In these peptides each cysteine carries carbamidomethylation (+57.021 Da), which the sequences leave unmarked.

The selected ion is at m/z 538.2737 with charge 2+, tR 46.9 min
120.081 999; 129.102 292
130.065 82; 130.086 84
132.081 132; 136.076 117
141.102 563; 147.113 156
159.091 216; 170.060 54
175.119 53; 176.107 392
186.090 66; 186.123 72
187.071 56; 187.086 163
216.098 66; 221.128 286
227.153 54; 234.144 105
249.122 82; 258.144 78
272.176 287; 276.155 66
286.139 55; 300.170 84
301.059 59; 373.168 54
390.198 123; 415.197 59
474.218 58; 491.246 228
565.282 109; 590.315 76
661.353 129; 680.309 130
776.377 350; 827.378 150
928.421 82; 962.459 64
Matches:
1) LWDAVTNEK	0.99
Mods: none
Elemental formula: C48H74N12O16
Theoretical neutral mass: 1074.5346 Da
Precursor mass error: -1.6 ppm
Explained intensity: 39%
Bond coverage: 8 of 8
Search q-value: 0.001
Observed mass: 1074.533 Da
Matched peaks:
129.102 → y1-H2O
130.086 → y1-NH3
147.113 → y1
159.091 → imm W
258.144 → y2-H2O
272.176 → a2
276.155 → y2
286.139 → internal DAV
300.170 → b2
373.168 → y3-NH3
390.198 → y3
415.197 → b3
474.218 → y4-NH3
491.246 → y4
590.315 → y5
661.353 → y6
776.377 → y7
962.459 → y8

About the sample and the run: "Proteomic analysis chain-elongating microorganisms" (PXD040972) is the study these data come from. Sample details: organism: Clostridium kluyveri-dominated enrichment culture; material: cell pellet; medium: mineral medium. The digest was prepared with trypsin. Acquisition details: instrument Q Exactive, fragmentation HCD.